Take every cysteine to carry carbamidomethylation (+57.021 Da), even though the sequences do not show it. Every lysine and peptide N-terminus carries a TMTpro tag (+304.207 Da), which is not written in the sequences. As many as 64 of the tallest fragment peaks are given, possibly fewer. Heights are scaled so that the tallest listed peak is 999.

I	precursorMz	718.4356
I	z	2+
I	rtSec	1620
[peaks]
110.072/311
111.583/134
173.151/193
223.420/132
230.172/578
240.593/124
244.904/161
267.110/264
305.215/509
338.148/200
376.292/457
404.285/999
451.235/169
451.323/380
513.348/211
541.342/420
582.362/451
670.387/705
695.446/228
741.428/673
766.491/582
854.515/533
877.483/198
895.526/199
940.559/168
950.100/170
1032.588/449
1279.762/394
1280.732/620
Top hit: VHEALMK
Confidence in the match: 99%
PTMs: only the fixed ones
Calculated monoisotopic mass: 1434.8514 Da
Error: +3.7 ppm
Bond coverage: 6 of 6
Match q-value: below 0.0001
From protein: Sodium-driven chloride bicarbonate exchanger (Slc4a10, Q5DTL9)
Protein positions: 213-219
Taxon: Mus musculus
Precursor neutral mass: 1434.857 Da
Order not shown by the fragments: none
Matched peaks: imm(H) 110.07, internal-HE 267.11, tag ion 305.22, internal-HEA 338.15, a1 376.29, b1 404.29, internal-HEAL 451.24, y1 451.32, a2 513.35, b2 541.34, y2 582.36, b3 670.39, y3 695.45, b4 741.43, y4 766.49, b5 854.52, y5 895.53, y6 1032.59

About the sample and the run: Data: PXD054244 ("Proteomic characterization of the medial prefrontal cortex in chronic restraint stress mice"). Origin (species): Mus musculus. Sample details: material: medial prefrontal cortex. Digested with trypsin. Instrument: Orbitrap Fusion Lumos.